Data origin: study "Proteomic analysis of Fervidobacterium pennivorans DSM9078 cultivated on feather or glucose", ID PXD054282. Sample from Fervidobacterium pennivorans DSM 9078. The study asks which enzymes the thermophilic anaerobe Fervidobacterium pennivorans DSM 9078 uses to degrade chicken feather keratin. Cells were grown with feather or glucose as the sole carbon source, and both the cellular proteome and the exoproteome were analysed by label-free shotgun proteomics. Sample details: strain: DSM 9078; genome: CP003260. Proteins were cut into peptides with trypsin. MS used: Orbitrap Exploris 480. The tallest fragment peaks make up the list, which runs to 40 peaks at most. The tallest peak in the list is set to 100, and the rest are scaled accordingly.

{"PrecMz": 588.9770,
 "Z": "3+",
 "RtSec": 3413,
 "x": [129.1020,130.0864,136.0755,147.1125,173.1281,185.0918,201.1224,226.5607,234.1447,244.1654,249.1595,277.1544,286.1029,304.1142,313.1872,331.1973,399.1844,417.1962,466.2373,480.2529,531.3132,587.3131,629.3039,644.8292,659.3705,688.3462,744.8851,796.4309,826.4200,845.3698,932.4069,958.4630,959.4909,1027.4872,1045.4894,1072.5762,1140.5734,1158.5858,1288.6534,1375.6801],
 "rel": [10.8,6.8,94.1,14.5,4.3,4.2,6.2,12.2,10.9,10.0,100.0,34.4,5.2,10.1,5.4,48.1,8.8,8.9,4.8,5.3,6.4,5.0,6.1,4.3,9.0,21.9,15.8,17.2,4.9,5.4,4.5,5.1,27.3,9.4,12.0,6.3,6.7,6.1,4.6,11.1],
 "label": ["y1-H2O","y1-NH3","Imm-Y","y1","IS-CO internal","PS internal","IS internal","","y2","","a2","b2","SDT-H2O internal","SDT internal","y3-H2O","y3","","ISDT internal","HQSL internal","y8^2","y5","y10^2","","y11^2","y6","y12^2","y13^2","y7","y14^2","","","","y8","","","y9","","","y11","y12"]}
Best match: IYISDTIYHQSLPSK
Confidence in the match: confident
Modified residues: none | Formula: C81H125N19O25 | Matched intensity: 85% | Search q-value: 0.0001 | Source protein: Ribose-phosphate pyrophosphokinase (prs, H9UBV1) | Location: 273-287 | Residues the ladder does not order: S11-L12